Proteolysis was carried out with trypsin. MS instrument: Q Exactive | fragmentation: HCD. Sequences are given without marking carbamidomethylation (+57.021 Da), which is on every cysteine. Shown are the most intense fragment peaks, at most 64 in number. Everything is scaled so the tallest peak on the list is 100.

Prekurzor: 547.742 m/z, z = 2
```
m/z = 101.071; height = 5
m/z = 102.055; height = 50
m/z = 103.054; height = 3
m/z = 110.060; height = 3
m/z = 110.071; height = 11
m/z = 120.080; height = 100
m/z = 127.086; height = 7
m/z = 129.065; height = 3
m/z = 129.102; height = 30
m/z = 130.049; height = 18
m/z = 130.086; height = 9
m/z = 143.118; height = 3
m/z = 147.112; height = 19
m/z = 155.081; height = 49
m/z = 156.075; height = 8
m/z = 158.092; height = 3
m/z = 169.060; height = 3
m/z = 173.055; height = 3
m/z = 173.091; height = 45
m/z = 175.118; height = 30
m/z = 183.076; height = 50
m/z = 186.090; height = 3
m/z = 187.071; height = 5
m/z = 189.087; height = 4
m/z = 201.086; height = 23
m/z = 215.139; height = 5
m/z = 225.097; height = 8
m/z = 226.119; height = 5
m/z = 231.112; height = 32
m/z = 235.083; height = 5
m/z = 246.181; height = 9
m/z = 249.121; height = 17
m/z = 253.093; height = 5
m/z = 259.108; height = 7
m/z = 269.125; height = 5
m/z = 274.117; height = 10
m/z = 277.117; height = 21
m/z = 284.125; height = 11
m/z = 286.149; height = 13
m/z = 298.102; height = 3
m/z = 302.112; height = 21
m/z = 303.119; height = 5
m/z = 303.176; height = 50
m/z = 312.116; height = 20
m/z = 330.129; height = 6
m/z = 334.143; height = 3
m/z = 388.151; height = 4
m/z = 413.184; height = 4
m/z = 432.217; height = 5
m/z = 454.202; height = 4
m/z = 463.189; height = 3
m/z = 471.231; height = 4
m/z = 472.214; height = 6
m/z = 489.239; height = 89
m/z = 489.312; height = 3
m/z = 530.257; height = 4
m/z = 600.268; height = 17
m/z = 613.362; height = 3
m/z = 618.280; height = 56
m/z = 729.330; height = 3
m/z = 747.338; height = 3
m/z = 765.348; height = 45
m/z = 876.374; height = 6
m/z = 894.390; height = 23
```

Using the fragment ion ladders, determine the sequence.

A neutral mass of 1093.469 Da follows from the precursor at m/z 547.742 with charge 2+.

y series, read from the C-terminus, starting from water plus a proton (19.018):
y1 175.118: +156.100 = R
y2 303.176: +128.058 = Q
y3 432.217: +129.041 = E
y4 489.239: +57.022 = G
y5 618.280: +129.041 = E
y6 765.348: +147.068 = F
y7 894.390: +129.042 = E
From the final y ion to the full peptide (MH+): 200.09 = a gap that could be A + E

b series from the N-terminal end, starting value H+ (1.007):
b2 201.086: +200.079 = a gap that could be A + E
b3 330.129: +129.043 = E

Sequence with mass gaps: (200.079 Da)EFEGEQR.

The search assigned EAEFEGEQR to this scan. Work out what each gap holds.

200.079 = EA (calculated 200.080)
Whole peptide: calculated 1093.468 Da, measured 1093.469.

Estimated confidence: 0.99
Peaks accounted for: 101.07 (imm Q) | 102.06 (a1) | 120.08 (imm F) | 158.09 (y1-NH3) | 169.06 (internal EG-H2O) | 173.09 (a2) | 175.12 (y1) | 183.08 (b2-H2O) | 187.07 (internal EG) | 201.09 (b2) | 249.12 (internal EF-CO) | 259.11 (internal EF-H2O) | 277.12 (internal EF) | 286.15 (y2-NH3) | 303.18 (y2) | 312.12 (b3-H2O) | 330.13 (b3) | 432.22 (y3) | 471.23 (y4-H2O) | 472.21 (y4-NH3) | 489.24 (y4) | 600.27 (y5-H2O) | 618.28 (y5) | 747.34 (y6-H2O) | 765.35 (y6) | 876.37 (y7-H2O) | 894.39 (y7)